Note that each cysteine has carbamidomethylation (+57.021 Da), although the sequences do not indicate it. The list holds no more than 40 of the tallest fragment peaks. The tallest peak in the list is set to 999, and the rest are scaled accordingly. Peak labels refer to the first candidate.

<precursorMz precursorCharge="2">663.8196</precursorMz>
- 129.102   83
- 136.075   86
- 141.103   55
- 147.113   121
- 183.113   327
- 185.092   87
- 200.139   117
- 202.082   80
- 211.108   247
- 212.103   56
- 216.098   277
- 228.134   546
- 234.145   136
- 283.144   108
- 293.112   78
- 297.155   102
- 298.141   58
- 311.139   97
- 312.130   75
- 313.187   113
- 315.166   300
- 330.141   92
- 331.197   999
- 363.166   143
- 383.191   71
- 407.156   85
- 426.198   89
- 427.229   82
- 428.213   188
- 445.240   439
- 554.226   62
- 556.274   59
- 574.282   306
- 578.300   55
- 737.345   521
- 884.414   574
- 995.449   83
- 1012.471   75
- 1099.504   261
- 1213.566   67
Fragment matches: 129.102 is y1-H2O, 136.075 is imm(Y), 147.113 is y1, 185.092 is int(PS), 200.139 is a2, 202.082 is int(NS), 211.108 is b2-NH3, 212.103 is int(NP), 216.098 is int(SQ), 228.134 is b2, 234.145 is y2, 283.144 is int(FY-CO), 293.112 is int(YE), 297.155 is b3-H2O, 298.141 is b3-NH3, 311.139 is int(FY), 312.130 is int(NSQ-H2O), 313.187 is y3-H2O, 315.166 is b3, 330.141 is int(NSQ), 331.197 is y3, 363.166 is int(SQF), 407.156 is int(YEN), 426.198 is b4-NH3, 427.229 is y4-H2O, 428.213 is y4-NH3, 445.240 is y4, 554.226 is int(FYEN), 556.274 is y5-H2O, 574.282 is y5, 737.345 is y6, 884.414 is y7, 995.449 is y8-NH3, 1012.471 is y8, 1099.504 is y9
Plausible peptides:
#1 LNSQFYENPSK 99%
Elemental formula: C59H87N15O20; Monoisotopic mass: 1325.6252 Da; Mass error: -0.4 ppm; Cleavages seen: 9 of 10; Source protein: Serine/threonine-protein phosphatase CPPED1 (CPPED1, Q9BRF8); Residues: 163-173; Order not fixed by the main ion series: L1-N2

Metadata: The sample analysed here came from Homo sapiens. Sample details: clinical group: histologically normal; time: adult; material: monocytes; extract: basic reversed-phase peptide fractionation; method: basic reversed-phase fractionation, LTQ Orbitrap Elite; fraction: 17. Method used for fragmentation: HCD.